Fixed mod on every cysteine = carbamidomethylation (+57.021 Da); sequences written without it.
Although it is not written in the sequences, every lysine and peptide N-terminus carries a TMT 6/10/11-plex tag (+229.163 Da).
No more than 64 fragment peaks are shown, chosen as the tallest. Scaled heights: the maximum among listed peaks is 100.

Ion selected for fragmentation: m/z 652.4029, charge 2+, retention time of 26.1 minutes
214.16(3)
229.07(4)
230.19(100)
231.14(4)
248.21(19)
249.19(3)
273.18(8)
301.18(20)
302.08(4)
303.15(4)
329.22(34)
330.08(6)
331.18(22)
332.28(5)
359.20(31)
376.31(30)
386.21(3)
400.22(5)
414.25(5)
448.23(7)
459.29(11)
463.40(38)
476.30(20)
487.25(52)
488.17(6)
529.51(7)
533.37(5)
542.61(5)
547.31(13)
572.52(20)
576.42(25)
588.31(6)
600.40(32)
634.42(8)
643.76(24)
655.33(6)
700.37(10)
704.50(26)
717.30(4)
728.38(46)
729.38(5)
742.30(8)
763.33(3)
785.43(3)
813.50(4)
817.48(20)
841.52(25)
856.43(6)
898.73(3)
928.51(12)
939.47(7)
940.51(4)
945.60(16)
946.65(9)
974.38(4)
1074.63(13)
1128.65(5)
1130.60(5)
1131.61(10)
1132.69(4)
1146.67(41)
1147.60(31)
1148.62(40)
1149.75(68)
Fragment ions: 376.31 = y_1, 459.29 = a_2, 463.40 = y_2, 487.25 = b_2, 488.17 = b_2 isotope, 572.52 = a_3, 576.42 = y_3, 600.40 = b_3, 643.76 = precursor-H2O^2+, 704.50 = y_5, 728.38 = b_5, 729.38 = b_5 isotope, 813.50 = a_6, 817.48 = y_6, 841.52 = b_6, 928.51 = b_7, 946.65 = y_7
Plausible peptides:
1. QEIGALSK | 0.98
Elemental formula: C52[13C]8H104N12[15N]2O17 | Share of listed intensity explained: 38% | Cleavages seen: 6 of 7 | Organism: Mus musculus | Neutral mass: 1302.791 Da

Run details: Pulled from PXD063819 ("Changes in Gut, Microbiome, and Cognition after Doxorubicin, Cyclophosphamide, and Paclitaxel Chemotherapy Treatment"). The sample analysed here came from Mus musculus. Proteins were cut into peptides with trypsin. Tandem mass spectra were obtained on Orbitrap Eclipse. Fragments were measured at unit resolution, so match them within 0.5 m/z.